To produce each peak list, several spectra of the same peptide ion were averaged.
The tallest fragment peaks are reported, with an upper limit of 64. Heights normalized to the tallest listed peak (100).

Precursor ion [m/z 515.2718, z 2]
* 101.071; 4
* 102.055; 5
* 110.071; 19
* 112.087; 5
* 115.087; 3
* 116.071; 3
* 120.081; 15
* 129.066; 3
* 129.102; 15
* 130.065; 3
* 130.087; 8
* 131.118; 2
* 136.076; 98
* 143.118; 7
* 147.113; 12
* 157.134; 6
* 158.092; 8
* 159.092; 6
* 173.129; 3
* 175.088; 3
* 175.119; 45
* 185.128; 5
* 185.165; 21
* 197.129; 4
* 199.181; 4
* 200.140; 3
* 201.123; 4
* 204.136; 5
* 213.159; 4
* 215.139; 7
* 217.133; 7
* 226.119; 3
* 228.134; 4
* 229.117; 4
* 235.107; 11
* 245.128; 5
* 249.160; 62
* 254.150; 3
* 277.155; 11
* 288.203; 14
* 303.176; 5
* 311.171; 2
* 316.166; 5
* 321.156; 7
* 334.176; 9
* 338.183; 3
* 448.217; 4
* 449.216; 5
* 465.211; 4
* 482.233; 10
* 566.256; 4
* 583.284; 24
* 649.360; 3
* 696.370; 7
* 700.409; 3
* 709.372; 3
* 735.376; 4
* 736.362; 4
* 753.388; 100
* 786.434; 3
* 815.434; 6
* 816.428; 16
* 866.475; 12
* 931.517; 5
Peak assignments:
ion	m/z
y1+	175.119
y2+	338.183
y4+	482.233
y5+	583.284
y6+	696.370
y7+	753.388
y8+	866.475
b2+	277.155
b3+	334.176
y1-NH3+	158.092
y2-NH3+	321.156
y4-NH3+	465.211
y5-NH3+	566.256
y7-H2O+	735.376
y7-NH3+	736.362
b3-H2O+	316.166
a2+	249.160
int. LT-H2O	197.129
int. LT	215.139
immonium R-NH3	112.087
immonium Y	136.076
Peptide matches:
1) YIGLTGSYR	99%
Chemical formula: C47H72N12O14
Calculated mass: 1028.5291 Da
Bond coverage: 7 of 8
Protein: Protease 7 (ompT, P09169)
Order not shown by the fragments: G6-S7

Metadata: Taxon: Escherichia coli. The peptide ions were fragmented by HCD.